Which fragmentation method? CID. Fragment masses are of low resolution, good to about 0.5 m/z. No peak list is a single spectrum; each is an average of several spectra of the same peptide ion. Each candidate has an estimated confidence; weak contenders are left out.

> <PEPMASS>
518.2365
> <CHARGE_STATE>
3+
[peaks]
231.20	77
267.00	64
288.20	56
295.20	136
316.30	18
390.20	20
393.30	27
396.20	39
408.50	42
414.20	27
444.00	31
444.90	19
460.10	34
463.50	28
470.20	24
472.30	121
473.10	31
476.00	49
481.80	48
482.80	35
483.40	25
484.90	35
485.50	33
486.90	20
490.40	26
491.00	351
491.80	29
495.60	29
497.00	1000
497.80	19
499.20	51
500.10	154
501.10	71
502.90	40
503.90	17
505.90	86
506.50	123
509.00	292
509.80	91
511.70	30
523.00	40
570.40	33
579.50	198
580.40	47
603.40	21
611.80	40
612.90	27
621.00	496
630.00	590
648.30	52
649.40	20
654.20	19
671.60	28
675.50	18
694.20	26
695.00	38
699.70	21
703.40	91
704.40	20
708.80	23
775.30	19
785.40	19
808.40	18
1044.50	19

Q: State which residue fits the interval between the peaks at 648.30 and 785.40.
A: Peak-to-peak difference 137.10; matches histidine (H), residue mass 137.06.

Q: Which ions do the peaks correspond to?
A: 648.30 [y5], 785.40 [y6 +H], 393.30 [y6^2], 472.30 [y8^2 +GT], 1044.50 [y9 +T], 523.00 [y9^2], 579.50 [y10^2 +I], 630.00 [y11^2 +T], 703.40 [y12^2 +F], 295.20 [b2 +M(ox)F], 396.20 [b3 +T], 621.00 [y11-18^2], 509.00 [b9-18^2 or b4]

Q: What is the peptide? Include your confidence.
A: M(ox)FTITGTHEENEK (confident)

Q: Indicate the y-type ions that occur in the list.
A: y5, y6, y8, y9, y10, y11 and y12.

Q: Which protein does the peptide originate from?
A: RNA-binding protein rnc1 (rnc1, O74919), residues 368 to 380.

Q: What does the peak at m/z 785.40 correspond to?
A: Identity of m/z 785.40: y6 - the last 6 residues (HEENEK), charge 1+.